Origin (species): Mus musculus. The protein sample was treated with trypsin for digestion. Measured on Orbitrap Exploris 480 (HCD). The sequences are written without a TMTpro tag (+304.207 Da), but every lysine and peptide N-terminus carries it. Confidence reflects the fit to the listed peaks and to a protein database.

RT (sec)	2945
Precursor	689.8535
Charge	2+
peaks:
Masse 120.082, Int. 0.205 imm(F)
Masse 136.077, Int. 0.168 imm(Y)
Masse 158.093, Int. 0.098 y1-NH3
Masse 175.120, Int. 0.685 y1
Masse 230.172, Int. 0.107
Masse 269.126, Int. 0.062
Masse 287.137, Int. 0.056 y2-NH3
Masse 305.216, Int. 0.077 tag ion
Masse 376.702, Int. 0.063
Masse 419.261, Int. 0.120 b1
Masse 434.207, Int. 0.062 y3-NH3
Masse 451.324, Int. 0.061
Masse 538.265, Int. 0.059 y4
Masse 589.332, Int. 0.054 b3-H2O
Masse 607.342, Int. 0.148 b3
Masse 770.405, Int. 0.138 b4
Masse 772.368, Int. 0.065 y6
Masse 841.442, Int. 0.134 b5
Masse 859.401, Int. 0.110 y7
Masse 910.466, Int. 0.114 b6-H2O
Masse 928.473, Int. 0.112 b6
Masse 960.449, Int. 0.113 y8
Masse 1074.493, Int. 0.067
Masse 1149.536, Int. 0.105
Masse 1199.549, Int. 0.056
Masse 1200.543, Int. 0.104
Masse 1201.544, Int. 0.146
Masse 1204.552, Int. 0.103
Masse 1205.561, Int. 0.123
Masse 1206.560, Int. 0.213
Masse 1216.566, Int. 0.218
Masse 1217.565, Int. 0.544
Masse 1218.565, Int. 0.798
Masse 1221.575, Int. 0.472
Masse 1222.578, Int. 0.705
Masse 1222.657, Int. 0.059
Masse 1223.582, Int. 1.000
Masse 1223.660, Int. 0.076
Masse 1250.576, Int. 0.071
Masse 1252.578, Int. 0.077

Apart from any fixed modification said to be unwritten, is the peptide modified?
No.

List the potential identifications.
NTSYASFER
Probability: 0.99
Not ruled out: nothing close